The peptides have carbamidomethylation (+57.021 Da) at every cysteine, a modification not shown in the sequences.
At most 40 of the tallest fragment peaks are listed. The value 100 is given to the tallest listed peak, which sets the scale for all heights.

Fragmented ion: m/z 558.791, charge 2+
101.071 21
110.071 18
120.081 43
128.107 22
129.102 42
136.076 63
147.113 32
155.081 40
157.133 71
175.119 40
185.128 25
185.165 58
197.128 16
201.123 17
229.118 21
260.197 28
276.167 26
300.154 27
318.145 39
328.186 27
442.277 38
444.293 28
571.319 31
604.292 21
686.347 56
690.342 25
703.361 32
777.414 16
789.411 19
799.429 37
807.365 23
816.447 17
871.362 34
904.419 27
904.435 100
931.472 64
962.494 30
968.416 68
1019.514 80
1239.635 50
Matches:
- PGYLDEPGLR	0.90
Molecular formula: C50H77N13O16; Theoretical neutral mass: 1115.5611 Da; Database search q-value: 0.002; Order not shown by the fragments: P7-L9
Peak identities: 175.119 (y1) | 442.277 (y4) | 571.319 (y5) | 686.347 (y6) | 799.429 (y7) | 962.494 (y8) | 1019.514 (y9) | 155.081 (b2) | 318.145 (b3) | 136.076 (imm Y)

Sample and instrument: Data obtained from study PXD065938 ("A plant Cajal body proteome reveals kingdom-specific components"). Origin (species): Nicotiana benthamiana. The sample: material: leaf nuclear fractions and isolated Cajal bodies; extract: fluorescence-activated sorted nuclei and particles, crosslink reversed; method: label-free, Orbitrap Exploris 480, top20 HCD; pooled peak list. The digestion used trypsin. Charge deconvolution was applied to those fragments whose charge was readable.